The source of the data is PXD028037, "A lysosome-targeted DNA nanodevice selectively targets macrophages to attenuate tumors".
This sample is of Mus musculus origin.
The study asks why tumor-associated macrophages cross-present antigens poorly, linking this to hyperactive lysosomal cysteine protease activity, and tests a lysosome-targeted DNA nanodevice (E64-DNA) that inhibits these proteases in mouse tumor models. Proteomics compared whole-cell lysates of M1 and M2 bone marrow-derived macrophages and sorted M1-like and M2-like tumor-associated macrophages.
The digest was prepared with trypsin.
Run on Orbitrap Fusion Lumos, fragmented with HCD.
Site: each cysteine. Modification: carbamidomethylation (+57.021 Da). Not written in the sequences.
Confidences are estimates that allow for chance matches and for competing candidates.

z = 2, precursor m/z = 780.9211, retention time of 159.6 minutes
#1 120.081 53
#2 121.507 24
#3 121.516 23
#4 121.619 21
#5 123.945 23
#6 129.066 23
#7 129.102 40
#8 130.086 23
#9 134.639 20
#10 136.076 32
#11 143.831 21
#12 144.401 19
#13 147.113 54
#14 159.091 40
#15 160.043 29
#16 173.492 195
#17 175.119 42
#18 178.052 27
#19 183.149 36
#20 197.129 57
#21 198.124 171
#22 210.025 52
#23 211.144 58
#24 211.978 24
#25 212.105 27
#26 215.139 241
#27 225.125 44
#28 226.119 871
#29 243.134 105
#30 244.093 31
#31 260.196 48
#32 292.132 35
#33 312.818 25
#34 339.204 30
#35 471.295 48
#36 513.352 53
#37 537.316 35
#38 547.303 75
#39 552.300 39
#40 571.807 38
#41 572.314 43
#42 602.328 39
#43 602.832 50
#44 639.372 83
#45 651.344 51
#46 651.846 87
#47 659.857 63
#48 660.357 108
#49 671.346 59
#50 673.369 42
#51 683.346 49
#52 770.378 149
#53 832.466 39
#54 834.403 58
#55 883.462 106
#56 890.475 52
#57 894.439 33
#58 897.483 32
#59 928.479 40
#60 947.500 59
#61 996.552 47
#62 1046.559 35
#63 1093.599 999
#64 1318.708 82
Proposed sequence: ELPQPLLSMEYLK
Confidence in the match: 99%
Other contenders: n/a
Molecular formula: C72H117N15O21S
Calculated mass: 1559.8269 Da
Error: +0.5 ppm
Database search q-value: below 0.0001
From protein: Rho GTPase-activating protein 18 (Arhgap18, Q8K0Q5)
Position in protein: 409-421
Protein's organism: Mus musculus
Residues the ladder does not order: E1-L2, P3-Q4, E10-Y11
Ions assigned: y1 147.113, y2 260.196, y4 552.300, y5 683.346, y6 770.378, y7 883.462, y8 996.552, y9 1093.599, y9^2 547.303, y11 1318.708, y11^2 659.857, b2 243.134, y1-H2O 129.102, y1-NH3 130.086, y10-H2O^2 602.328, y11-NH3^2 651.344, b2-H2O 225.125, a2 215.139, internal LP-CO 183.149, internal PQ-CO 198.124, internal LP 211.144, internal PQ 226.119, internal LPQ 339.204, internal PLLSME 671.346, imm. Y 136.076, y10-H2O^2 13C 602.832